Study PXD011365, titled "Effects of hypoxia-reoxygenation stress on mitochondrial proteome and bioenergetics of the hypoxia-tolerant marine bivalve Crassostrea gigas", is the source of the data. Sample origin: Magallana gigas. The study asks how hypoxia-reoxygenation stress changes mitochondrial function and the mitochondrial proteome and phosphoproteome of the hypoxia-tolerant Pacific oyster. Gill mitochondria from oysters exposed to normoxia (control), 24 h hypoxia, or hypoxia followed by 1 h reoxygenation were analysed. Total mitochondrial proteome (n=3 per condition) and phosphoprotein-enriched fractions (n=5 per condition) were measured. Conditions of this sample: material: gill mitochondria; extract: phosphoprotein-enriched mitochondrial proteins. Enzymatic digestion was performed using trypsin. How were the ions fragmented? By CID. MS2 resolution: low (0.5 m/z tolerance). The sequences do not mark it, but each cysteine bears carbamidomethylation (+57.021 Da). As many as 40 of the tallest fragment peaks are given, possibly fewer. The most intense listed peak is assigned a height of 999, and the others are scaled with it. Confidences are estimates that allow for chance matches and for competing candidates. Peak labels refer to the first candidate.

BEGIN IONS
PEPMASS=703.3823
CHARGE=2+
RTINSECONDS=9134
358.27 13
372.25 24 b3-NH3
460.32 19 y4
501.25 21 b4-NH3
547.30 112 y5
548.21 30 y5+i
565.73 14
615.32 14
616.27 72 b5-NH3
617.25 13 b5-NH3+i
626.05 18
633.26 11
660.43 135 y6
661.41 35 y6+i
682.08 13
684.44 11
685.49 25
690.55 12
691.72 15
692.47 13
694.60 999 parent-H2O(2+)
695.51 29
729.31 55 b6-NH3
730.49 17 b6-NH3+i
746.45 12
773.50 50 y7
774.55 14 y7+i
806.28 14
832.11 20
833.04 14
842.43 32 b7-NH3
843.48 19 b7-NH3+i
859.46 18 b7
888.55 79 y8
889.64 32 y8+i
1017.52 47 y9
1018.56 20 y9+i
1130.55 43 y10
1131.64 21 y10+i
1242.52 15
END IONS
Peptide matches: {"QFLEDIISDVVK": "99%"}
Modifications: none
Molecular formula: C64H104N14O21
Matched intensity: 88%
Bond coverage: 7 of 11
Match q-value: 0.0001
Order taken from the database: Q1-F2, D9-K12